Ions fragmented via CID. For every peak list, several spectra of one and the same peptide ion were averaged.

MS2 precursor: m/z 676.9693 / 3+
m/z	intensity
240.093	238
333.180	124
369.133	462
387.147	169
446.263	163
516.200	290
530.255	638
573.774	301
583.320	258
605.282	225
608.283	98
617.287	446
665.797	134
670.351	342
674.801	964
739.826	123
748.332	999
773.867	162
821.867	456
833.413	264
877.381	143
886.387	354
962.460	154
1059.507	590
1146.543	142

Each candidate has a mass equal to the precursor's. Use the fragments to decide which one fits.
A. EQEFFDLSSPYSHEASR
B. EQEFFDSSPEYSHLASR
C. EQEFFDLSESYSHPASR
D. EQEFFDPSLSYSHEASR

Answer: B

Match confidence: 0.99
Assignments:
y13++	748.332
y12++	674.801
y9++	530.255
y9+	1059.507
b3-H2O+	369.133
y14++	821.867
y11++	617.287
y15++	886.387
y6+	670.351
y10++	573.774
b4-H2O+	516.200
y7+	833.413
y5+	583.320
b2-H2O+	240.093
b3+	387.147
y4+	446.263
y8+	962.460
y15-H2O++	877.381
y10+	1146.543
y12-H2O++	665.797
y3+	333.180
y13-NH3++	739.826
y11-H2O++	608.283